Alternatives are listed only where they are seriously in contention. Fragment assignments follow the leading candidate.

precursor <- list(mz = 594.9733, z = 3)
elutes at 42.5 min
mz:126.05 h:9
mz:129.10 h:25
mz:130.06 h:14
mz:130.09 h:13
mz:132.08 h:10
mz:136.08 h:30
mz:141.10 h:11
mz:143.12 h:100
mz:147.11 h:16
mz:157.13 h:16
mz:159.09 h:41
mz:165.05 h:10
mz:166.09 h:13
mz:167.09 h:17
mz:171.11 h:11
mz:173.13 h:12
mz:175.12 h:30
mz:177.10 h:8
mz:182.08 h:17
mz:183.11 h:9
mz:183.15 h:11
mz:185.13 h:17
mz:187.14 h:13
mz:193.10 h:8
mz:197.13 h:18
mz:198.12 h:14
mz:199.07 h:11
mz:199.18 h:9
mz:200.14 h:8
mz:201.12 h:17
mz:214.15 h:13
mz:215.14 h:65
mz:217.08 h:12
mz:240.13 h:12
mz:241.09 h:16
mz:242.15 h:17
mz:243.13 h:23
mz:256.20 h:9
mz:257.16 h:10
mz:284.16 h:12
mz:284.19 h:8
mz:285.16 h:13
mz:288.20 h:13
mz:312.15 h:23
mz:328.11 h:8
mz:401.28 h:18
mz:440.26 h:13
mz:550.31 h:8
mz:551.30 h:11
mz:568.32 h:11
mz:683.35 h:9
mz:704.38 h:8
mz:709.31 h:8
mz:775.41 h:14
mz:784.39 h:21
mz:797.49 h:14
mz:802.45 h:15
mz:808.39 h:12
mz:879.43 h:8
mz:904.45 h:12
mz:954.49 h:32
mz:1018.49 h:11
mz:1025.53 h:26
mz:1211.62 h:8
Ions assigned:
| m/z | ion |
|---|---|
| 215.14 | a2 |
| 159.09 | immonium W |
| 954.49 | y8 |
| 1025.53 | y9 |
| 129.10 | y1-H2O |
| 243.13 | b2 |
| 784.39 | y6 |
| 242.15 | internal-AGL |
| 147.11 | y1 |
| 130.09 | y1-NH3 |
| 440.26 | y3 |
| 568.32 | y4 |
| 551.30 | y4-NH3 |
| 683.35 | y5 |
| 1211.62 | y10 |
| 704.38 | y12-H2O 2+ |
| 550.31 | y4-H2O |
Top hit: LEDTLWAGLTDQH(cam)VK, 75%

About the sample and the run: The proteins had been digested by trypsin. Fragmentation | HCD.